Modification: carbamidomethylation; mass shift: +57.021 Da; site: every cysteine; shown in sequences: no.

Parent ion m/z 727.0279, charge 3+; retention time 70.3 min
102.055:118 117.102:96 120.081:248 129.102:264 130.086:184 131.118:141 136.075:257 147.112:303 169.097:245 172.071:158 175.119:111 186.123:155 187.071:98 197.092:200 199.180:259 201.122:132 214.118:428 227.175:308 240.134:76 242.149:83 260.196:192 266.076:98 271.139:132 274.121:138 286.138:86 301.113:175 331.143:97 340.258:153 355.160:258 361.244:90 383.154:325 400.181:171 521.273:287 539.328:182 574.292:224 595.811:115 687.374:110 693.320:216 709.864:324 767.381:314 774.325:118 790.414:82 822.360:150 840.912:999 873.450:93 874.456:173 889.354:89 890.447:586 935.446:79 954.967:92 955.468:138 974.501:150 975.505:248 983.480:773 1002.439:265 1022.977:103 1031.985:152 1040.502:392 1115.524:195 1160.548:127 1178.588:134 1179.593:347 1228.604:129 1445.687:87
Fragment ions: 840.912 y14++, 983.480 y17++, 890.447 y15++, 214.118 b2, 1040.502 y18++, 383.154 b4-NH3, 709.864 y12++, 767.381 y13++, 147.112 y1, 521.273 y4, 129.102 y1-H2O, 120.081 F immonium, 693.320 y6, 197.092 b2-NH3, 260.196 y2, 130.086 y1-NH3, 301.113 internal NGE, 400.181 b4, 172.071 internal NG, 186.123 a2, 1031.985 y18-NH3++, 822.360 y7, 955.468 y16++ isotope, 271.139 b3, 102.055 E immonium, 595.811 y10++, 187.071 internal GE, 954.967 y16++, 361.244 y3, 286.138 internal GEV, 935.446 y8
Best candidate: VNGEVFDLDRVLEGDCTLK 0.99
Share of listed intensity explained: 60%
Residues the ladder does not order: L8-D9, R10-V11, G14-D15

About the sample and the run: Taxonomy: Actinia fragacea. SDT lysis with sonication (tissues homogenised), FASP with trypsin digestion, C18 desalting; nano-LC-MS/MS on PepMap C18 column, Q Exactive HF, positive mode, data-dependent top-15 acquisition. Sample details: material: nematocysts; extract: SDT buffer protein extract, trypsin digest. The protease here was trypsin. MS/MS acquired on Q Exactive HF.